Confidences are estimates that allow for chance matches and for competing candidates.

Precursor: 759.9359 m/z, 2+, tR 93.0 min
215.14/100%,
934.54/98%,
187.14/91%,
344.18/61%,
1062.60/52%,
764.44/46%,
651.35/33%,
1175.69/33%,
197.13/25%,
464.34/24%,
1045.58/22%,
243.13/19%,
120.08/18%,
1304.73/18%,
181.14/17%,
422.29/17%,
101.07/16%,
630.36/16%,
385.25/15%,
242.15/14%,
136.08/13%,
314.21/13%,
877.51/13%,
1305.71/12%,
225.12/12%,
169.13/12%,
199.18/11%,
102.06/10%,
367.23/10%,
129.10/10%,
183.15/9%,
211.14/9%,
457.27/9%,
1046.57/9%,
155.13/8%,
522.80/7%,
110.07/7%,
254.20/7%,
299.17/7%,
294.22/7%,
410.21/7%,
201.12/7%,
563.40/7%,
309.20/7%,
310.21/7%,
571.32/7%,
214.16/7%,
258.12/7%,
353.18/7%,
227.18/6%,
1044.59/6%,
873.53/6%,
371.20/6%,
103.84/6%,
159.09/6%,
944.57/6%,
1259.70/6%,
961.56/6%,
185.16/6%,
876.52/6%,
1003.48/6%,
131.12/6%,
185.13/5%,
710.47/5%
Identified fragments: Imm-Q at 101.07, Imm-E at 102.06, y1 at 181.14, a2 at 187.14, b2-H2O at 197.13, int. LI-CO at 199.18, int. LQ-CO at 214.16, b2 at 215.14, int. LE-H2O at 225.12, int. LI at 227.18, int. LQ at 242.15, int. LE at 243.13, int. LQG at 299.17, y2 at 309.20, b3 at 344.18, y3 at 422.29, b4 at 457.27, y9-H2O^2+ at 522.80, y5 at 651.35, y6 at 764.44, y7 at 877.51, y8 at 934.54, y9-H2O at 1044.59, y9-NH3 at 1045.58, y9 at 1062.60, y10 at 1175.69, y11 at 1304.73
Candidates:
#1 TLELQGLINDLQR[Label:13C(6)]: 99%
Modified residues: a heavy SILAC label on R13
Monoisotopic mass: 1517.8509 Da
Explained intensity: 70%
Bond coverage: 10 of 12
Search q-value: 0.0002
Source protein: Desmoplakin (DSP, P15924)
Protein positions: 1763-1775
Taxon: Homo sapiens
Observed mass: 1517.857 Da

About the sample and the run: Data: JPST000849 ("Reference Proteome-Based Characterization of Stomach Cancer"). The sample analysed here came from Homo sapiens. The sample: strain: SNU-16; material: cells; health: stomach cancer; fraction: fraction 6. The digesting enzyme was trypsin. MS instrument: Q Exactive | fragmentation: HCD.